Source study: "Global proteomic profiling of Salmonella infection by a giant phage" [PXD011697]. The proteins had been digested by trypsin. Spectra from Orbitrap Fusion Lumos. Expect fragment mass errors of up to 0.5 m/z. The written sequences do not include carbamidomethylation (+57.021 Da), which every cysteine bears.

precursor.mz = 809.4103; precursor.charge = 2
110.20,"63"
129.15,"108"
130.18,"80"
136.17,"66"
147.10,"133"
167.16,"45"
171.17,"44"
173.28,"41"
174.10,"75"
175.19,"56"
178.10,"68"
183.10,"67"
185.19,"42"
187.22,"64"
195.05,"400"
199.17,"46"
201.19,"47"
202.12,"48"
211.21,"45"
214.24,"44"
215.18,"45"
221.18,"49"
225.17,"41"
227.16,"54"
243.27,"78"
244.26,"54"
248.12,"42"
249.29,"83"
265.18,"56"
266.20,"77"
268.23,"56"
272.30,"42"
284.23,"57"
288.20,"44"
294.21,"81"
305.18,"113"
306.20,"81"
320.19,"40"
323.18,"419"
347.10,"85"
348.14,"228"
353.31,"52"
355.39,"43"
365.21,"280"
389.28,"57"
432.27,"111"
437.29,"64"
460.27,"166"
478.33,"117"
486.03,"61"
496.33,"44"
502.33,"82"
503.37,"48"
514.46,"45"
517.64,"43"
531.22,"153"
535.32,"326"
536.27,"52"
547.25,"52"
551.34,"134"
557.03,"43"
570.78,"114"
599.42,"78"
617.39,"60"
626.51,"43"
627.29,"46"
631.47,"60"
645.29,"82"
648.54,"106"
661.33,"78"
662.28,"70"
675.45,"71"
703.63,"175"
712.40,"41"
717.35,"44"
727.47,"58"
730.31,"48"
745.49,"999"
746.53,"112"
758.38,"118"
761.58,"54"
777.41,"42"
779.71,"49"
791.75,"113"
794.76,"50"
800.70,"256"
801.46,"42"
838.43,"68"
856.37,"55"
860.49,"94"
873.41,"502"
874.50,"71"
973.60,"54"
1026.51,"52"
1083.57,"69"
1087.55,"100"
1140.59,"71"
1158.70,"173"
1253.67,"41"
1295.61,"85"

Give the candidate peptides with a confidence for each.
GHQHANLDPLGLW(+31.99)K, probable, 90%

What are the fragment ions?
110.20 immonium H, 129.15 y1-H2O, 147.10 y1, 167.16 a2, 195.05 b2, 305.18 b3-H2O, 323.18 b3, 347.10 y2-H2O, 348.14 y2-NH3, 365.21 y2, 432.27 a4, 460.27 b4, 478.33 y3, 531.22 b5, 535.32 y4, 536.27 y4 iso1, 570.78 b11++ or y10-H2O++, 617.39 a6, 627.29 b6-H2O, 631.47 y5-NH3, 645.29 b6, 648.54 y5 or y11++, 703.63 y12-H2O++, 712.40 y12++, 727.47 y6-H2O, 745.49 y6, 746.53 y6 iso1, 758.38 b7, 800.70 precursor-H2O++, 856.37 b8-NH3, 860.49 y7, 873.41 b8, 874.50 b8 iso1, 973.60 y8, 1083.57 b10, 1087.55 y9, 1158.70 y10, 1253.67 b12, 1295.61 y11

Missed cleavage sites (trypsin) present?
Missed sites: 0.

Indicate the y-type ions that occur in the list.
y1, y2, y3, y4, y6, y7, y8, y9, y10, y11 and y12.

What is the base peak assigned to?
For m/z 745.49, the assignment is y6: the last 6 residues (PLGLWK), charge 1+.